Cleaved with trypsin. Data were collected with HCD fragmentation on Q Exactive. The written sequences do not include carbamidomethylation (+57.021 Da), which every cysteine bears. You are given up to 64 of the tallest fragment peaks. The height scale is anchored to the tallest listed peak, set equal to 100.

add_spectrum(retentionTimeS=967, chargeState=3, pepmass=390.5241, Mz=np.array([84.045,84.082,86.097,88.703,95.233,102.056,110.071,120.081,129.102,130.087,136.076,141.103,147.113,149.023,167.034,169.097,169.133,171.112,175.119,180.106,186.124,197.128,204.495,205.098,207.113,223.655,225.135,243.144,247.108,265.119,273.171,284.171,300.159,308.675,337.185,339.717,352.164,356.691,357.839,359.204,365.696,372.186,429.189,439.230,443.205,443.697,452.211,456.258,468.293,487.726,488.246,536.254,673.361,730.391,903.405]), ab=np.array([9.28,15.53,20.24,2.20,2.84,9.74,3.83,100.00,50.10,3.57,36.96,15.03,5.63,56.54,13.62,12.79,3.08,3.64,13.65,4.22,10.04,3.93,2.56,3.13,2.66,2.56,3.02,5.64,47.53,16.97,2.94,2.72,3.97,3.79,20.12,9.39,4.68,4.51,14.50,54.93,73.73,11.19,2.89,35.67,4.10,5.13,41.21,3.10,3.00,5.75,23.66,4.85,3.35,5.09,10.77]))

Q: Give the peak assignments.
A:
* 175.119 = y(1) +R
* 359.204 = y(3) +PS
* 180.106 = y(3) 2+
* 488.246 = y(4) +E
* 308.675 = y(5) 2+ +K
* 673.361 = y(6) +G
* 337.185 = y(6) 2+
* 365.696 = y(7) 2+ +G
* 439.230 = y(8) 2+ +F
* 300.159 = y(5)-NH3 2+
* 356.691 = y(7)-H2O 2+
* 102.056 = a(1)
* 265.119 = a(2)
* 186.124 = int. GK
* 205.098 = int. FG
* 243.144 = int. GGK
* 372.186 = int. GGKE
* 84.045 = E-H2O immonium
* 84.082 = K-NH3 immonium
* 120.081 = F immonium
* 136.076 = Y immonium

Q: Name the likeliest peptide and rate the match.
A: EYFGGKEPSR
Confidence: secure
Lower-ranked matches: -

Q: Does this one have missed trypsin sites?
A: 1, C-terminal to K6.